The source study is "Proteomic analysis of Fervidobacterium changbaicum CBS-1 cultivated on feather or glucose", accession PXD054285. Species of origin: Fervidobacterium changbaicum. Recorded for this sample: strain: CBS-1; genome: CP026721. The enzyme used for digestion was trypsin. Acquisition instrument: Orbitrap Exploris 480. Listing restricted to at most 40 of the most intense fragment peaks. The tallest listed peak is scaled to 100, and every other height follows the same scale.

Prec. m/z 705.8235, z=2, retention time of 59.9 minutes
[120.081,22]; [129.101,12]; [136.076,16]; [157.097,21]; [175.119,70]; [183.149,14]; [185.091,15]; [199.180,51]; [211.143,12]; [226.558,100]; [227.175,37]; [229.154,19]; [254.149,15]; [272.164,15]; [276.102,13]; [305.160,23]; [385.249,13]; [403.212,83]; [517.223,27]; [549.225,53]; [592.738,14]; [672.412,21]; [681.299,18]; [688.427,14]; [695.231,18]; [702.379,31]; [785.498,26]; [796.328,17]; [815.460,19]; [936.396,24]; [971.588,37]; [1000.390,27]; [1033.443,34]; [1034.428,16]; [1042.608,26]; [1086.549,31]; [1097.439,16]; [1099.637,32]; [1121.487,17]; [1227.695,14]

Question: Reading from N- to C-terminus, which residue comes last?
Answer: Residue: arginine (R).

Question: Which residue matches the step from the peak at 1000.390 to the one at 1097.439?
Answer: The gap is 97.049, which matches proline (P), residue mass 97.053.

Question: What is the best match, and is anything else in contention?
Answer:
1. LLSPGM(ox)DYDPMR: almost certain

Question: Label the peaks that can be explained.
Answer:
immonium Y: 136.076
y1: 175.119
a2: 199.180
b2: 227.175
y3: 403.212
y9-CH4SO²⁺: 517.223
y9²⁺: 549.225
y10²⁺: 592.738
y5: 681.299
int PGM(ox)DYD: 695.231
y6: 796.328
y8: 1000.390
y9-CH4SO: 1033.443
y9: 1097.439

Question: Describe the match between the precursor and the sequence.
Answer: Expected m/z 705.8232; deviation +0.4 ppm.

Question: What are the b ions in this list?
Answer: b2.

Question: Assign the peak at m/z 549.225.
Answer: m/z 549.225 is y9²⁺: the last 9 residues (PGMDYDPMR), charge 2+.

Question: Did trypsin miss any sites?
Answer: Missed sites: 0.